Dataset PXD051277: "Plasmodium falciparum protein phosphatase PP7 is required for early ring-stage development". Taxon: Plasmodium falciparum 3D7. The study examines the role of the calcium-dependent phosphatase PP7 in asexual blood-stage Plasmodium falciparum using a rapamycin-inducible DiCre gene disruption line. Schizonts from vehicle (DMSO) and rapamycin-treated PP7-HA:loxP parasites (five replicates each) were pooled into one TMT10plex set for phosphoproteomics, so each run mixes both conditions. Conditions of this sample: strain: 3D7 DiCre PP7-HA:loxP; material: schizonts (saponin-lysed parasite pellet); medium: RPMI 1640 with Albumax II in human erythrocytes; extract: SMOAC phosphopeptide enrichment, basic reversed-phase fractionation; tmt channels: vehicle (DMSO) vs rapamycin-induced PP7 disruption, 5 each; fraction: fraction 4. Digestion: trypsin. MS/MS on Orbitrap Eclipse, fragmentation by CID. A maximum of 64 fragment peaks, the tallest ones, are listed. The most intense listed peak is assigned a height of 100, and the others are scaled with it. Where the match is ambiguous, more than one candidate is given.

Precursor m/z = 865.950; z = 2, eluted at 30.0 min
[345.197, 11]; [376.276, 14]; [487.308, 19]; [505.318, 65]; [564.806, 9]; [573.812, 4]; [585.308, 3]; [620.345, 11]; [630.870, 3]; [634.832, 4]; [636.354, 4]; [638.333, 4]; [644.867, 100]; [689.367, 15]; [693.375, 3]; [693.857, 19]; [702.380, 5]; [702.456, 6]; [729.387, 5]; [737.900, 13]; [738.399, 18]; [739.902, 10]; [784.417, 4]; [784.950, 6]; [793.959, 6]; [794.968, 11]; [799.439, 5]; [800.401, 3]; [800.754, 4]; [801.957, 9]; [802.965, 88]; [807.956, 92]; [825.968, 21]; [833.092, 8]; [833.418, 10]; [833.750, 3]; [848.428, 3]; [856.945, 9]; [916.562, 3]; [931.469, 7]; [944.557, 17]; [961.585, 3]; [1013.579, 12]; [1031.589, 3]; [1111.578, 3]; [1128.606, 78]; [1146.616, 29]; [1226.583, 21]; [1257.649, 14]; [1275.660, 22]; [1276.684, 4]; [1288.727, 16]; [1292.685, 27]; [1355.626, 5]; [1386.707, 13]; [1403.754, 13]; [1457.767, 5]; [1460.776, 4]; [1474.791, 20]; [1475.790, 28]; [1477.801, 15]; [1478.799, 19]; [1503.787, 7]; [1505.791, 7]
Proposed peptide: [+229.1629]-DK[+229.1629]NQS[+79.9663]DEK[+229.1629] - high, 99%
Calculated monoisotopic mass: 1729.8856 Da; Backbone bonds with an ion: 6 of 7; Source protein: Atypical protein kinase, ABC-1 family, putative (PF3D7_1414500, A0A144A1E4); Location: 957-964; Neutral mass: 1729.885 Da
What each peak is:
644.867,y7-H3PO4++
1128.606,b6-H3PO4
505.318,y2
1226.583,b6
693.857,y7++
487.308,y2-H2O
944.557,b4
1288.727,y7-H3PO4
689.367,y4-H3PO4
1257.649,b7-H3PO4
376.276,y1
1386.707,y7
1013.579,b5-H3PO4
620.345,y3
345.197,b1
564.806,b6-H3PO4++
856.945,precursor-H2O++
931.469,y6-H3PO4
702.456,b2
1355.626,b7
916.562,a4